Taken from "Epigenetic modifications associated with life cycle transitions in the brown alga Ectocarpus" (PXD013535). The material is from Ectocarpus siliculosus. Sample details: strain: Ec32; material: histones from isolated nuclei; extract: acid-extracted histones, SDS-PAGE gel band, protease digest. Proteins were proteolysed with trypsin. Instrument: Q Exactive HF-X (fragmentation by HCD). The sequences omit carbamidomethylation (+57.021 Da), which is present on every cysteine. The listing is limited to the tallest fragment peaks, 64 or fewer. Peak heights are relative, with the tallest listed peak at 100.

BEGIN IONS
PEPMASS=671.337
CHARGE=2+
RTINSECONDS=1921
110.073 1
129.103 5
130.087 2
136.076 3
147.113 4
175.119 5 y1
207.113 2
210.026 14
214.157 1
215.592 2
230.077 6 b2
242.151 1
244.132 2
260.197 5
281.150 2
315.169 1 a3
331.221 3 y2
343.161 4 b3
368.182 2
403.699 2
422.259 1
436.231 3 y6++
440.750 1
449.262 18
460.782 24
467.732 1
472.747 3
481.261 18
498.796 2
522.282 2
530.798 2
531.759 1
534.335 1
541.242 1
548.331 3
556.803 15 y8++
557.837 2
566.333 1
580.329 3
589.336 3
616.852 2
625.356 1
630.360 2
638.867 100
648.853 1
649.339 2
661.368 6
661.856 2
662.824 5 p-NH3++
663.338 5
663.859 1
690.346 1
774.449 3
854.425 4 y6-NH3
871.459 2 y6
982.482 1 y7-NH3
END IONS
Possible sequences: {"NDIQPWQERR": "secure, 98%"}
Mods: none
Chemical formula: C57H88N20O18
Matched intensity: 16%
Cleavages seen: 5 of 9
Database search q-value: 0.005
Protein's organism: Ectocarpus siliculosus
Neutral mass: 1340.659 Da